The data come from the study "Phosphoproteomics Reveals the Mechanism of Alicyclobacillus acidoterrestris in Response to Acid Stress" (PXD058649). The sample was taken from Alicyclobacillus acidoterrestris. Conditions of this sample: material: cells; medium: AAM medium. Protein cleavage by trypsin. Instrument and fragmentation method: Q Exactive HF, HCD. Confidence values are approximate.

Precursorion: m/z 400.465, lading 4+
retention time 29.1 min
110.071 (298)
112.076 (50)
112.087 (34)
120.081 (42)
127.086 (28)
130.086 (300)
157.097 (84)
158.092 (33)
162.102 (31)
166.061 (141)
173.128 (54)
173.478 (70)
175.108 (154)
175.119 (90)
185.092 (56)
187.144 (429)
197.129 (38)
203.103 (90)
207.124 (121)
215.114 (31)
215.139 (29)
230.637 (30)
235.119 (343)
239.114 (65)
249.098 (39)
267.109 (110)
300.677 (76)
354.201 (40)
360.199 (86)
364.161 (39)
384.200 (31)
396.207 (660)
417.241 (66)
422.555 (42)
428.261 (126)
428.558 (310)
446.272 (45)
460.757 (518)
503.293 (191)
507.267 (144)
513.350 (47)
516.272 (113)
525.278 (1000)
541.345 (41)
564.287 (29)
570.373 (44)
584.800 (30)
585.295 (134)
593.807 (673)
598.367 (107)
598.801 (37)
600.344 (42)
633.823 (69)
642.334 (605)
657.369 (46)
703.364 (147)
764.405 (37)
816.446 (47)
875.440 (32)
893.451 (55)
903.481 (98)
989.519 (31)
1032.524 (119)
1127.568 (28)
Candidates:
  TTIPHESLGRFGAGR, 99%
Calculated monoisotopic mass: 1597.8325 Da | Matched intensity: 78% | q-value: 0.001 | Protein: Small ribosomal subunit protein uS5 (rpsE, T0D831) | Measured neutral mass: 1597.831 Da | Stretches of unproven order: L8-R10, G12-G14
Annotated peaks: 110.071 = imm(H); 112.087 = imm(R-NH3); 120.081 = imm(F); 158.092 = y(1)-NH3; 175.108 = a(2); 175.119 = y(1); 185.092 = b(2)-H2O; 187.144 = internal TI-CO; 197.129 = internal TI-H2O; 203.103 = b(2); 207.124 = internal PH-CO; 215.114 = y(2)-NH3; 215.139 = internal TI; 235.119 = internal PH; 239.114 = internal HE-CO; 249.098 = internal HE-H2O; 267.109 = internal HE; 360.199 = y(4); 364.161 = internal PHE; 396.207 = y(11)+++; 417.241 = y(8)++; 428.558 = y(12)+++; 460.757 = y(9)++; 507.267 = y(5); 516.272 = y(10)-H2O++; 525.278 = y(10)++; 584.800 = y(11)-H2O++; 585.295 = y(11)-NH3++; 593.807 = y(11)++; 633.823 = y(12)-NH3++; 642.334 = y(12)++; 703.364 = y(7)-NH3; 816.446 = y(8)-NH3; 903.481 = y(9)-NH3; 1032.524 = y(10)-NH3